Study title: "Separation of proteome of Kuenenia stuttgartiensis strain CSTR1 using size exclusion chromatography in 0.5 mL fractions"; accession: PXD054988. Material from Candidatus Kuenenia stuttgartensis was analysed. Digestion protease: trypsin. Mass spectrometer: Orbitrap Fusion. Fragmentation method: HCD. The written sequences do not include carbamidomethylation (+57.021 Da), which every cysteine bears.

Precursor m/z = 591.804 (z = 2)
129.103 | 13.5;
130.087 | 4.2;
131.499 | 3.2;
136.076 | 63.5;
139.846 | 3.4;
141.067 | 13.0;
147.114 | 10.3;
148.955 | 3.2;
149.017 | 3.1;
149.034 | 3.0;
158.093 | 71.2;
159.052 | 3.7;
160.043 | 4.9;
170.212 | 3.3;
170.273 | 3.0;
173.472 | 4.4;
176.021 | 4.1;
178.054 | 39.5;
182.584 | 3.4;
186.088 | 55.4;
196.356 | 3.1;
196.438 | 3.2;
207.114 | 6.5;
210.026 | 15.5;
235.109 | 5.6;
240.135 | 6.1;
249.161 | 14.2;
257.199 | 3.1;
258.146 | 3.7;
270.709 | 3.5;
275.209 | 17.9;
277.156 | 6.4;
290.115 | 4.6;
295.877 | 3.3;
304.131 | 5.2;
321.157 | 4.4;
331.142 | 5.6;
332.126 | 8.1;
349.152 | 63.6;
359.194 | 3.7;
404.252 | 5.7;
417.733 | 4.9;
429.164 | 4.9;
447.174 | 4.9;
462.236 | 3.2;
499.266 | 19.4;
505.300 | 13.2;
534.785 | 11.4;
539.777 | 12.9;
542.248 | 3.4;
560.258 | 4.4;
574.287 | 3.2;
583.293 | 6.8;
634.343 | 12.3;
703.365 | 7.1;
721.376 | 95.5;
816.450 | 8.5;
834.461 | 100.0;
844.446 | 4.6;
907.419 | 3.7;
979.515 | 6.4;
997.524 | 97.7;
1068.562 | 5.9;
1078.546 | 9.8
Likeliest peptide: NAYLSETEKK (confidence 99%)
Chemical formula: C51H83N13O19 | Theoretical neutral mass: 1181.5928 Da | Explained intensity: 81% | Backbone bonds with an ion: 9 of 9 | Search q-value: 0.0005 | From protein: Pantothenate synthetase (panC, A0A2C9C9R8) | Protein's organism: Kuenenia stuttgartiensis | Order not shown by the fragments: none
Matched peaks:
y1 +K 147.114
y2 +K 275.209
y3 +E 404.252
y4 +T 505.300
y5 +E 634.343
y6 +S 721.376
y7 +L 834.461
y7^2 417.733
y8 +Y 997.524
y8^2 499.266
y9 +A 1068.562
y9^2 534.785
b2 +NA 186.088
b3 +Y 349.152
b4 +L 462.236
y1-H2O 129.103
y1-NH3 130.087
y2-H2O 257.199
y6-H2O 703.365
y7-H2O 816.450
y8-H2O 979.515
b3-H2O 331.142
b3-NH3 332.126
a2 158.093
a3 321.157
precursor-NH3^2 583.293
internal AY-CO 207.114
internal AY 235.109
internal EK-H2O 240.135
internal YL-CO 249.161
internal EK 258.146
internal YL 277.156
internal TEK 359.194
internal SETE 447.174
imm Y 136.076